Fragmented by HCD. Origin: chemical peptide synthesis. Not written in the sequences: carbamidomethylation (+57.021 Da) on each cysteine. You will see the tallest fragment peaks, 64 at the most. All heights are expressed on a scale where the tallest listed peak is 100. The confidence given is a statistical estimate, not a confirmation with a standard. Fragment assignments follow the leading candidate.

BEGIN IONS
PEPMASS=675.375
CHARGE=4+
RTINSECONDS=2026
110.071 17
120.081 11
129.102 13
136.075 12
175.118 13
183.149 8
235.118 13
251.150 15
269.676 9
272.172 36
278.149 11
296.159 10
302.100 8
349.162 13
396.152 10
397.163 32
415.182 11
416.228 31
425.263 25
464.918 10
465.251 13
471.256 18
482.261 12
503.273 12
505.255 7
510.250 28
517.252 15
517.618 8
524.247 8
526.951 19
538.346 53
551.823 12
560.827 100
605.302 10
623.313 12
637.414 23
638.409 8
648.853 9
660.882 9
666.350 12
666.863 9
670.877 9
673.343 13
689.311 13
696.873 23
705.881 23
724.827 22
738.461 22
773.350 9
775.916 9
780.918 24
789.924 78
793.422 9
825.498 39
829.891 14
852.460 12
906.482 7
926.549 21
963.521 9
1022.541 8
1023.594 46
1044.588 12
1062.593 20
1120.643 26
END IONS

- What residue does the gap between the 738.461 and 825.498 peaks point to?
  Taking the difference yields 87.037, in agreement with serine (S), residue mass 87.032.

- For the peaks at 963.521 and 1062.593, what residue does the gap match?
  The interval measures 99.072 and matches valine (V), residue mass 99.068.

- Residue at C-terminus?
  Arginine, symbol R.

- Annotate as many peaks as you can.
  175.12  y1 +R
425.26  y3 +HI
538.35  y4 +I
269.68  y4²⁺
637.41  y5 +V
738.46  y6 +T
825.50  y7 +S
926.55  y8 +T
1023.59  y9 +P
1120.64  y10 +P
560.83  y10²⁺
396.15  b3 +EEH
524.25  b4 +K
623.31  b5 +V
793.42  b7 +AV
963.52  b9 +LG
482.26  b9²⁺
1062.59  b10 +V
648.85  b12²⁺ +PH
705.88  b13²⁺ +N
503.27  b14³⁺ +P
789.92  b15²⁺ +A
526.95  b15³⁺
551.82  y10-H2O²⁺
605.30  b5-H2O
1044.59  b10-H2O
696.87  b13-H2O²⁺
780.92  b15-H2O²⁺
1022.54  b20-H2O²⁺
670.88  prec-H2O⁴⁺
235.12  internal PH
251.15  internal IH
278.15  internal PPT-H2O
296.16  internal PPT
349.16  internal PHN
517.25  internal PHNPA
110.07  H immonium

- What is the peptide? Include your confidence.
  - EEHKVAVLGVPHNPAPPTSTVIHIR (confident)

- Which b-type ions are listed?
  b3, b4, b5, b7, b9, b10, b12, b13, b14 and b15.